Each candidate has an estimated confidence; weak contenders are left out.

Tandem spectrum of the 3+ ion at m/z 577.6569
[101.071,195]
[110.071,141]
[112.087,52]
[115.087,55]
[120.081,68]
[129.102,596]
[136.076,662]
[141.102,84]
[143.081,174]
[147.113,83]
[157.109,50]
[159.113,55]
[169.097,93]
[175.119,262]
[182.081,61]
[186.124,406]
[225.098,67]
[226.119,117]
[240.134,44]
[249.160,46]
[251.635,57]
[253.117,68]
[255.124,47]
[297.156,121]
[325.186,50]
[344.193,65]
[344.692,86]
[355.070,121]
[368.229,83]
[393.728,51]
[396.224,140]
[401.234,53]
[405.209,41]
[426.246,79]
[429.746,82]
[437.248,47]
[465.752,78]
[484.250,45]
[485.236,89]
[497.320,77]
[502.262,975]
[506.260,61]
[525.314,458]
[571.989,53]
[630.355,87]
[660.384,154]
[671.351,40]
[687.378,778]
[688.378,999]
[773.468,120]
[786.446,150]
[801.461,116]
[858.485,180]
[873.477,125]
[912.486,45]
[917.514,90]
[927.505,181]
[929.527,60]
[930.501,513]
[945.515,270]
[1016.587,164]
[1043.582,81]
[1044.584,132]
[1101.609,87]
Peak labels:
688.378: b6
502.262: y4
687.378: y6
136.076: immonium Y
930.501: y9
525.314: b5
186.124: internal GK
945.515: b9
175.119: y1
927.505: b9-H2O
858.485: b8
1016.587: a10
660.384: a6
786.446: y7
1044.584: b10
873.477: y8
773.468: a7
801.461: b7
169.097: internal PA
917.514: a9
485.236: y4-NH3
1101.609: b11
630.355: y5
344.692: b6^2
141.102: internal PA-CO
429.746: b8^2
1043.582: y10
426.246: b4
465.752: y9^2
497.320: a5
344.193: y6^2
251.635: y4^2
401.234: b7^2
112.087: immonium R-NH3
393.728: y7^2
157.109: y1-H2O
912.486: y9-H2O
484.250: y4-H2O
405.209: y3
671.351: b6-NH3
Suggested sequence: RPATVYIGSVGKPTER - confident, 99%
Theoretical neutral mass: 1729.9475 Da
Mass error: +0.8 ppm
Share of listed intensity explained: 76%
Backbone bonds with an ion: 11 of 15
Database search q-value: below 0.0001
Measured neutral mass: 1729.949 Da
Stretches of unproven order: R1-T4, T14-E15

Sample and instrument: Taxonomy: Drosophila melanogaster. The enzyme used for digestion was trypsin. How were the spectra acquired? On Q Exactive, using HCD.